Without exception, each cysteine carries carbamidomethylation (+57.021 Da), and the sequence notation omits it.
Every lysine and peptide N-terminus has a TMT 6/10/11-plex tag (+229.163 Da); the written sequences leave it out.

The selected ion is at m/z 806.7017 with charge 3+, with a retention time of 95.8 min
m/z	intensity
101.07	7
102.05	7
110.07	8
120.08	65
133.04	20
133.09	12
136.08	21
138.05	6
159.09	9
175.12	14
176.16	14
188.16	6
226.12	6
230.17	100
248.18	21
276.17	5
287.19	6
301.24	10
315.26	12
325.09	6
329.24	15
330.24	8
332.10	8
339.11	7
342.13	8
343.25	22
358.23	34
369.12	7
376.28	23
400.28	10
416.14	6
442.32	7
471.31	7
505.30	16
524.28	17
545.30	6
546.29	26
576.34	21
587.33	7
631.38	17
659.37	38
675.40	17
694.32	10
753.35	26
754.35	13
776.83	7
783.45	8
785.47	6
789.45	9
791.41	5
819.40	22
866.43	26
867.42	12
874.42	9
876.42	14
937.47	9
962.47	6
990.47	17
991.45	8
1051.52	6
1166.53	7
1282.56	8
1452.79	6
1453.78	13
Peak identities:
175.12 y1
276.17 y2
524.28 y4
753.35 y6
866.43 y7
937.47 y8
1051.52 y9
1166.53 y10
329.24 b1
546.29 b3
659.37 b4
819.40 b5
876.42 b6
990.47 b7
301.24 a1
631.38 a4
791.41 a5
962.47 a7
332.10 internal-CGN
416.14 internal-DDNA
120.08 F immonium
133.04 C(cam) immonium
230.17 intact tag
Peptide matches:
#1 VCGLCGNFDDNAINDFTTR [firm]
Mods: only the fixed ones
Molecular formula: C98[13C]4H157N28[15N]O35S2
Monoisotopic mass: 2417.0943 Da
Explained intensity: 51%
Bonds covered: 14 of 18
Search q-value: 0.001
Measured neutral mass: 2417.083 Da
Stretches of unproven order: C2-G3, F8-D9, N14-D15, F16-T17

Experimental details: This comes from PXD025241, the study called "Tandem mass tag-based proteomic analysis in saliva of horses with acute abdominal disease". Material from Equus caballus was analysed. Saliva collected by Salivette; acetone precipitation, DTT reduction, iodoacetamide alkylation, trypsin digestion, TMT 6-plex labelling with pooled internal standard; nano-LC (UltiMate 3000 RSLCnano) with Q Exactive Plus MS/MS. Conditions of this sample: material: saliva; mixed conditions: acute abdominal disease and healthy horses with pooled internal standard. Cleaved with trypsin. Instrument used: Q Exactive Plus.